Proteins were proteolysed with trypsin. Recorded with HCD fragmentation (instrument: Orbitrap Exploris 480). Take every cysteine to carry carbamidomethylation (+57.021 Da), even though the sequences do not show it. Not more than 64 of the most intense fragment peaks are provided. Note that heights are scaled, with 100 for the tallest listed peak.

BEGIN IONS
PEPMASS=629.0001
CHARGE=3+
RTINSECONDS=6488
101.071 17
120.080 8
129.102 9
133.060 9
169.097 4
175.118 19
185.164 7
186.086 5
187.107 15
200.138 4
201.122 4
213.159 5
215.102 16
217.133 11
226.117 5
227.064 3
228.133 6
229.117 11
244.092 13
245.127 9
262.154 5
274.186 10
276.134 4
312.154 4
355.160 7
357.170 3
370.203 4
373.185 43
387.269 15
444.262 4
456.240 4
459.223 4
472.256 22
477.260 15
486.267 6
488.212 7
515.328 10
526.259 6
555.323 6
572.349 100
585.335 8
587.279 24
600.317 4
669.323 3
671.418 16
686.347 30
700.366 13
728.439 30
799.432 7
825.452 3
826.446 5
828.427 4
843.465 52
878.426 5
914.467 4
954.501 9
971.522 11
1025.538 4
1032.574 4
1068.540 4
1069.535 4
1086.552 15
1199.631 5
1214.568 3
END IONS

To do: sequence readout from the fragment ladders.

Precursor neutral mass is 1883.978 Da (m/z 629.0001, charge state 3+).

y series, read from the C-terminus, starting from water plus a proton (19.018):
y1 175.118: +156.100 = R
y2 274.186: +99.068 = V
y3 387.269: +113.083 = L/I
y4 515.328: +128.059 = Q
y5 572.349: +57.021 = G
y6 671.418: +99.069 = V
y7 728.439: +57.021 = G
y8 843.465: +115.026 = tentatively D
y9 971.522: +128.057 = Q
y10 1086.552: +115.030 = D
y11 1199.631: +113.079 = L/I
From: last y ion; to: whole peptide (MH+); difference: 685.35 = a stretch that the mass alone does not identify

b series, N-terminal end first, starting from the mass of a proton (1.007):
b2 215.102: +214.095 = maybe D + V; order not shown
b3 312.154: +97.052 = P
b4 459.223: +147.069 = F
b5 587.279: +128.056 = Q
b6 686.347: +99.068 = V
b7 799.432: +113.085 = L/I
b8 914.467: +115.035 = D
b 1214.568: +300.101 = a stretch that the mass alone does not identify

From these steps alone: [gap 214.095]PFQVLDQ[gap 115.026]GVGQLVR. L stands for leucine or isoleucine, which have the same mass.

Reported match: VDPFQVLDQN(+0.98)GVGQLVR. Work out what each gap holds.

The gap of 214.095 is VD, calculated 214.095.
The gap of 115.026 is N(+0.98), calculated 115.027.
Its calculated mass is 1883.974 Da, and the precursor gives 1883.978.

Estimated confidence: confident, 99%
Peak identities:
y1: 175.118
y2: 274.186
y3: 387.269
y4: 515.328
y5: 572.349
y6: 671.418
y7: 728.439
y8: 843.465
y9: 971.522
y9++: 486.267
y10: 1086.552
y11: 1199.631
y11++: 600.317
b2: 215.102
b3: 312.154
b4: 459.223
b5: 587.279
b6: 686.347
b7: 799.432
b8: 914.467
b11: 1214.568
y5-NH3: 555.323
y8-NH3: 826.446
y9-NH3: 954.501
y10-H2O: 1068.540
b6-NH3: 669.323
a2: 187.107
int. VL-CO: 185.164
int. GQ: 186.086
int. QV-CO: 200.138
int. LD-CO: 201.122
int. VL: 213.159
int. PF-CO: 217.133
int. QV: 228.133
int. LD: 229.117
int. DQ: 244.092
int. PF: 245.127
int. FQ: 276.134
int. PFQ: 373.185
int. PFQV: 472.256
int. DPFQ: 488.212
int. PFQVL: 585.335
int. PFQVLD: 700.366
immonium Q: 101.071
immonium F: 120.080
y10-H2O M+1: 1069.535